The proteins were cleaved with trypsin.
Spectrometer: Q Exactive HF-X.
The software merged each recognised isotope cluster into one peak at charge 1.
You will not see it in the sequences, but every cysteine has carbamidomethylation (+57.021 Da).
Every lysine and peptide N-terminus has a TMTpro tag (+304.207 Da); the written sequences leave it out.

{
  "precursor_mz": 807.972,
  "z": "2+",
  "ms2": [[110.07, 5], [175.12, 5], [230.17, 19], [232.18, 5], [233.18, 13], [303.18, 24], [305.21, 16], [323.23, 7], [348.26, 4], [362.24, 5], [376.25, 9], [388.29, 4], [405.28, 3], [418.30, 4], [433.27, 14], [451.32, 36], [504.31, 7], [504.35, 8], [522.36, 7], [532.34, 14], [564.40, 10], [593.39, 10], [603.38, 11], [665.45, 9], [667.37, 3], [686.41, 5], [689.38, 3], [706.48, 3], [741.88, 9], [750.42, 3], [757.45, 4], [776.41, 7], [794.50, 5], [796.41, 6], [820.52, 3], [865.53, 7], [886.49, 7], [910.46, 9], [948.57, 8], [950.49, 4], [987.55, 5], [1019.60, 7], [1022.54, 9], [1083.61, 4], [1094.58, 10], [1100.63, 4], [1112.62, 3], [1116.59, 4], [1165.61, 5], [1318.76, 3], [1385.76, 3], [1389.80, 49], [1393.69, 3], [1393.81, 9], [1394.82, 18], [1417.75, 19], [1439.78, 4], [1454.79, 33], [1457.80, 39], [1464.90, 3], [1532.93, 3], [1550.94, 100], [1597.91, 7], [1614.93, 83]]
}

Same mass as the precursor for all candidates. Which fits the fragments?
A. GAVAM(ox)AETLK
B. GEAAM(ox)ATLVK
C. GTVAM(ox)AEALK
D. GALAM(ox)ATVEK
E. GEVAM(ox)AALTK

A fits best. Matched b and y ions by option: 12 for A, 2 for B, 3 for C, 3 for D and 4 for E.

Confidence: almost certain
Assigned peaks: intact tag (305.21), b1 (362.24), a2 (405.28), b2 (433.27), y1 (451.32), a3 (504.35), b3 (532.34), y2 (564.40), b4 (603.38), y3 (665.45), b5-CH4SO (686.41), b5 (750.42), b6-CH4SO (757.45), y4 (794.50), y5 (865.53), b7-CH4SO (886.49), y6-CH4SO (948.57), b7 (950.49), b8-CH4SO (987.55), y7-CH4SO (1019.60), y7 (1083.61), b9-CH4SO (1100.63)